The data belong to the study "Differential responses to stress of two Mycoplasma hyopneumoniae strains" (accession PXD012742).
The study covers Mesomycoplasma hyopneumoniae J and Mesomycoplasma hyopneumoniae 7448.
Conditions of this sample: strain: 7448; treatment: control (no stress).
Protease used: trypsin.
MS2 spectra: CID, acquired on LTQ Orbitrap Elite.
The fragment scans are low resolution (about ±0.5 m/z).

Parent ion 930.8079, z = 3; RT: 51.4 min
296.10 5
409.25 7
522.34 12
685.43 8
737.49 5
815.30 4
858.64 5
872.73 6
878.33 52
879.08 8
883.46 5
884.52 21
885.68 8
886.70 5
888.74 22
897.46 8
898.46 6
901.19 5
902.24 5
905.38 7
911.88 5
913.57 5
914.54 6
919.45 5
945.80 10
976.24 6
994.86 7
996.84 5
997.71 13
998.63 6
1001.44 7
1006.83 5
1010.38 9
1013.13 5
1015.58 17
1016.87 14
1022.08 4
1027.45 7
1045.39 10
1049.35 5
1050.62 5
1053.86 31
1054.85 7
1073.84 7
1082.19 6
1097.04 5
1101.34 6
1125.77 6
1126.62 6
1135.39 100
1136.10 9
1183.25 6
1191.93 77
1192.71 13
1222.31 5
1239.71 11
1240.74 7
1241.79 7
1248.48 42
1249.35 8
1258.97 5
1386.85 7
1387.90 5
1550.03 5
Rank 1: TGHLIYSENPEYFNQIFSDFIKK (prob. 50%); TGHLIYSENPEYFNQIFSDFLKK (prob. 50%)
Neutral mass: 2789.402 Da
Peak assignments for the first candidate:
- b3, 296.10
- b4, 409.25
- b5, 522.34
- b6, 685.43
- y6, 737.49
- y21+++, 878.33
- b8-H2O, 883.46
- y7, 884.52
- y7 M+1, 885.68
- y14++ or b15-H2O++, 888.74
- b15++ or y22+++, 897.46
- y15++, 945.80
- y8, 997.71
- y8 M+1, 998.63
- y16++, 1010.38
- b9, 1015.58
- b17++, 1027.45
- y17++, 1053.86
- y9, 1125.77
- y18++, 1135.39
- y19++, 1191.93
- y10, 1239.71
- y10 M+1, 1240.74
- y20++, 1248.48
- y11, 1386.85
- y11 M+1, 1387.90